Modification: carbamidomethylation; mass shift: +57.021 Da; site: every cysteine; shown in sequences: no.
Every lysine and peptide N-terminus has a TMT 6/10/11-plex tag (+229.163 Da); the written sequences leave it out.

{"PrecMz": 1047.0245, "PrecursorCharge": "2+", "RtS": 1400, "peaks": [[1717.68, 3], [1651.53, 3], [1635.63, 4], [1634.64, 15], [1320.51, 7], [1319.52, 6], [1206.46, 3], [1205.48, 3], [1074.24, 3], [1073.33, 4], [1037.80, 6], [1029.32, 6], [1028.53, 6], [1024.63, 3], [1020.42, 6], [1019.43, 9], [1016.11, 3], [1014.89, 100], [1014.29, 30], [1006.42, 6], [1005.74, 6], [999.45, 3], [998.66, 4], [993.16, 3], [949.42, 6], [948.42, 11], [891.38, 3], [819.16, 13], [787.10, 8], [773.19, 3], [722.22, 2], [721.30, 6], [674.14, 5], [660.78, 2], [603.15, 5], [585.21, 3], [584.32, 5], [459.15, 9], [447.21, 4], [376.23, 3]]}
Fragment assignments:
y7	773.19
y15	1634.64
b2	459.15
b9	1206.46
b10	1320.51
b13	1651.53
y15 isotope	1635.63
Ranked matches:
  NDPSVSVDYNTTEPAVR (prob. 0.90)
Elemental formula: C86[13C]4H142N23[15N]O33
Intensity explained: 13%
Backbone bonds with an ion: 4 of 16
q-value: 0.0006
Protein match: Tensin-2 (TNS2, Q63HR2)
Organism: Homo sapiens

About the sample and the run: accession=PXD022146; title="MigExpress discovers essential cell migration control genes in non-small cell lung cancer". Sampled organism(s): Homo sapiens. Urea lysis, in-solution tryptic digestion, SepPAK cleanup, TMT10plex labelling, trimodal mixed-mode fractionation into 32 fractions; DDA multi-notch MS3 on Orbitrap Fusion Lumos, 1 h gradient per fraction. Sample conditions: material: cultured cells (cell lysate); medium: RPMI with 10% FBS. Digestion was done with trypsin. The instrument was Orbitrap Fusion Lumos, and the fragmentation method was CID. Fragment masses are of low resolution, good to about 0.5 m/z.